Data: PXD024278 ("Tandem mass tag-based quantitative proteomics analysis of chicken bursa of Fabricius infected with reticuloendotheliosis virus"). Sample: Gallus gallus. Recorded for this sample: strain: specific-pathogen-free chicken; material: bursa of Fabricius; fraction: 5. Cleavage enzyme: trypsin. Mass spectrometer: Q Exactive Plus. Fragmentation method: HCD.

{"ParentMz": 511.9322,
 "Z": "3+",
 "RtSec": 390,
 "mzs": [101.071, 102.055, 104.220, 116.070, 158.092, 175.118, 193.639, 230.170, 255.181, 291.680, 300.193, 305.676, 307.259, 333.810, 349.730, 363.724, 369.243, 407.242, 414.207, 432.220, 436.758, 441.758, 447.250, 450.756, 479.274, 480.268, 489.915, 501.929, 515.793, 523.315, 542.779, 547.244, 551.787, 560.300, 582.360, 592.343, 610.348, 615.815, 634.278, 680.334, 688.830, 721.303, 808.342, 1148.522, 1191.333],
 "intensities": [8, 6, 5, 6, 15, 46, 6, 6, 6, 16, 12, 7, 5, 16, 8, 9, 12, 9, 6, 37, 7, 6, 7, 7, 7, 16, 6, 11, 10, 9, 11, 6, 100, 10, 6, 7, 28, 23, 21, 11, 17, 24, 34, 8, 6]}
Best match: (tmt)-RPGSVSSSDQER
Confidence in the match: 99%
Mods: a TMT 6/10/11-plex tag on the N-terminus
Monoisotopic mass: 1532.7746 Da
Precursor error: +0.1 ppm
Intensity explained: 69%
From protein: Interferon regulatory factor 2 binding protein like (C5H14orf4, A0A1D5NX91)
Location: 275-286
Observed mass: 1532.775 Da
Identified fragments: 101.071 [Q immonium]; 102.055 [E immonium]; 158.092 [y1-NH3+]; 175.118 [y1+]; 193.639 [b1++]; 230.170 [tag ion]; 305.676 [b4-NH3++]; 363.724 [b5++]; 407.242 [b6++]; 414.207 [y3-H2O+]; 432.220 [y3+]; 441.758 [b7-H2O++]; 450.756 [b7++]; 523.315 [b3-NH3+]; 542.779 [b9-H2O++]; 547.244 [y4+]; 551.787 [b9++]; 610.348 [b4-NH3+]; 615.815 [b10++]; 634.278 [y5+]; 680.334 [b11++]; 721.303 [y6+]; 808.342 [y7+]; 1148.522 [y11+]